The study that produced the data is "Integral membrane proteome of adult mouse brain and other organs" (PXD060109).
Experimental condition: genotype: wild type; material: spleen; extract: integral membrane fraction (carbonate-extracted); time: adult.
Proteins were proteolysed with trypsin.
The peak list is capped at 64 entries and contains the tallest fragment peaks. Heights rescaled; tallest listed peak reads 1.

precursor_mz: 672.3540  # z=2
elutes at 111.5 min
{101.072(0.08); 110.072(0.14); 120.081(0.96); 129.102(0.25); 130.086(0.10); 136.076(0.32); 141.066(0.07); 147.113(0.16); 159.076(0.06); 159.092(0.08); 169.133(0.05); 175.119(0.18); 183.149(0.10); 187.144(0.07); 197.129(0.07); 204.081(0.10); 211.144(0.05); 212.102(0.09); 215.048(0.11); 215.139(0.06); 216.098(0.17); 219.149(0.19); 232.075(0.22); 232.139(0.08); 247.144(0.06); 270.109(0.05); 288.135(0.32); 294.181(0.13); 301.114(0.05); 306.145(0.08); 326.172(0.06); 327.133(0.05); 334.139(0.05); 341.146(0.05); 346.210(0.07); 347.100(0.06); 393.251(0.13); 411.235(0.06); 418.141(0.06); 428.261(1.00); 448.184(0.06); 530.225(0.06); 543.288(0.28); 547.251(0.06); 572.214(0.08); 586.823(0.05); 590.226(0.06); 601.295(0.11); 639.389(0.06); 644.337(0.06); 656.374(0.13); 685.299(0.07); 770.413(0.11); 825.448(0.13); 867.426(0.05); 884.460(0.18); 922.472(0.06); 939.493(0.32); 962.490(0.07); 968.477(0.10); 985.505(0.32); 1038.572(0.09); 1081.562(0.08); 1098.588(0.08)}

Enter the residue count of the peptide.
Number of residues: 12.

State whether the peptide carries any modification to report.
No, none to report.

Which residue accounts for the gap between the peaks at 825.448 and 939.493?
Between the peaks lies a gap of 114.045, matching asparagine (N), for which the residue mass is 114.043.

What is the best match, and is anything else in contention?
GTFVNGEFVVFK [99%]

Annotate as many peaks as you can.
F immonium 120.081, y1-H2O 129.102, y1-NH3 130.086, b2-H2O 141.066, y1 147.113, b2 159.076, b3-H2O 288.135, y2 294.181, NGE internal 301.114, b3 306.145, GEF internal 334.139, FVV internal 346.210, y3 393.251, NGEF internal 448.184, y5 639.389, y7 825.448, y8-NH3 922.472, y8 939.493, y9 1038.572
Likely co-fragmented peptide: AC[Carbamidomethyl]ADATLSQITNNIDPVGR, charge 3, m/z 672.67; its peaks: y1 175.119, b2 232.075, y2 232.139, b4 418.141, y4 428.261, y5 543.288, b6 590.226, y6 656.374, y7 770.413, y8 884.460, y9 985.505, y10 1098.588